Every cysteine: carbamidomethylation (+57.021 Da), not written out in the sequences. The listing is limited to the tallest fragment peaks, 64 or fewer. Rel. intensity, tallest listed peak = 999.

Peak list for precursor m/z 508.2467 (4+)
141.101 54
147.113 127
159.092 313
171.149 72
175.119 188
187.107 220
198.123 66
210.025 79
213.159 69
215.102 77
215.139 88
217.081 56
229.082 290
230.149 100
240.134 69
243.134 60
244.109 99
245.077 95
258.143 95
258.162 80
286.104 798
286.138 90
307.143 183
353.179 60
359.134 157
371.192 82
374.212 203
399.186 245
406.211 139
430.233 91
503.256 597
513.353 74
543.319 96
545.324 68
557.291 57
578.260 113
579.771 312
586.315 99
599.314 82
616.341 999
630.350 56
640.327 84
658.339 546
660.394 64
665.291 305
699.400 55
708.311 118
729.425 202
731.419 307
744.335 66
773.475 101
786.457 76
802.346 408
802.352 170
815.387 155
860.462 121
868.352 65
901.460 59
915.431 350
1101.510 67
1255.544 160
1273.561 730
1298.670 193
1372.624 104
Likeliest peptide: TKEALDVDGWLHSGDVCK
Certainty: very strong
Next best: none close
Modifications: only the fixed ones | Chemical formula: C87H136N24O30S | Error: +0.1 ppm | Explained intensity: 37% | Backbone bonds with an ion: 14 of 17 | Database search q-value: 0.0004 | Species: Nematostella vectensis | Residues whose order the peaks leave open: T1-K2, E3-A4, G14-D15
Annotation: 147.113: y1; 307.143: y2; 406.211: y3; 578.260: y5; 665.291: y6; 802.352: y7; 915.431: y8; 1101.510: y9; 579.771: y10++; 1273.561: y11; 1372.624: y12; 744.335: y13++; 230.149: b2; 430.233: b4; 543.319: b5; 658.339: b6; 1255.544: y11-H2O; 640.327: b6-H2O; 359.134: internal DGW; 159.092: Imm-W

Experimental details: The sample derives from Nematostella vectensis. The protein sample was treated with trypsin for digestion. Acquisition instrument: Q Exactive. The peak lists were processed by MaxQuant, which moves fragments of known charge to their 1+ m/z.